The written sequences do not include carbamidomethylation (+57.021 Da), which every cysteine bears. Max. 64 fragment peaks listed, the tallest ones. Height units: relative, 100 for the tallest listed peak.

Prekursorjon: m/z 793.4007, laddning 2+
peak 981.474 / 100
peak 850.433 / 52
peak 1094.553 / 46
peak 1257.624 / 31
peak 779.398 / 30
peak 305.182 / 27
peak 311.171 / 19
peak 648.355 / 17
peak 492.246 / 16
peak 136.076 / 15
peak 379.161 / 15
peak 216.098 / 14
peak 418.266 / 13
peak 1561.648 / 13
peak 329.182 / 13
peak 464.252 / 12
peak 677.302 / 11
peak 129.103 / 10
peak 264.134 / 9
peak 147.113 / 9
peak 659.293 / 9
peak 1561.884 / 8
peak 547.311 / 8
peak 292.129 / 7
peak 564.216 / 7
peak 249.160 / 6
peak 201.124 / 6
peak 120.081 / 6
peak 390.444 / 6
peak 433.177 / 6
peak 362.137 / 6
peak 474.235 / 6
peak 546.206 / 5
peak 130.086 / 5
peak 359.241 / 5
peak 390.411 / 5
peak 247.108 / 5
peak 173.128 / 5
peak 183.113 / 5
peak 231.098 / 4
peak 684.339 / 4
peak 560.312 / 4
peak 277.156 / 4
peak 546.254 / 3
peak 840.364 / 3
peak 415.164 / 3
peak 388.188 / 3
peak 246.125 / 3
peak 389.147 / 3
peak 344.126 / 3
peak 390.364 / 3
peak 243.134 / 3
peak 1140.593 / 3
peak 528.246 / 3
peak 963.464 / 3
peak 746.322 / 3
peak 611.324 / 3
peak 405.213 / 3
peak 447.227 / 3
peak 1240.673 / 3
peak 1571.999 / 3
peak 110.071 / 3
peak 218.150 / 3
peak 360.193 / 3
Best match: LSQYIMAMTEISAK
Est. probability: 0.99
Could also be: -
Modifications: none; Error: -1.5 ppm; Share of listed intensity explained: 80%; Backbone bonds with an ion: 12 of 13; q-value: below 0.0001; From protein: Oligopeptidase F (pepF, A0A0B7GXV6); Residues: 99-112
Peak labels: y1-H2O = 129.10, y1-NH3 = 130.09, Y immonium = 136.08, y1 = 147.11, a2 = 173.13, b2-H2O = 183.11, b2 = 201.12, int SQ = 216.10, y2 = 218.15, int TE = 231.10, int EI = 243.13, int YI-CO = 249.16, int QY-CO = 264.13, int YI = 277.16, int QY = 292.13, y3 = 305.18, b3-H2O = 311.17, b3 = 329.18, int MTE-H2O = 344.13, int MTE = 362.14, int SQY = 379.16, int QYI = 405.21, y4 = 418.27, int AMTE = 433.18, a4 = 464.25, b4-H2O = 474.24, b4 = 492.25, y5 = 547.31, y6 = 648.36, y12-H2O 2+ = 684.34, y7 = 779.40, y8 = 850.43, y9-H2O = 963.46, y9 = 981.47, y10 = 1094.55, y11 = 1257.62

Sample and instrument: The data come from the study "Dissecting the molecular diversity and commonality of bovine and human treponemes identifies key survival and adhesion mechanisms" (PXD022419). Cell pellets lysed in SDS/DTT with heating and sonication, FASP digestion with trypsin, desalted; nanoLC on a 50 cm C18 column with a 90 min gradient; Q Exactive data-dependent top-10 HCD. The sample: organism: Treponema phagedenis; material: cell pellet. Cleaved with trypsin. Spectra were acquired on Q Exactive.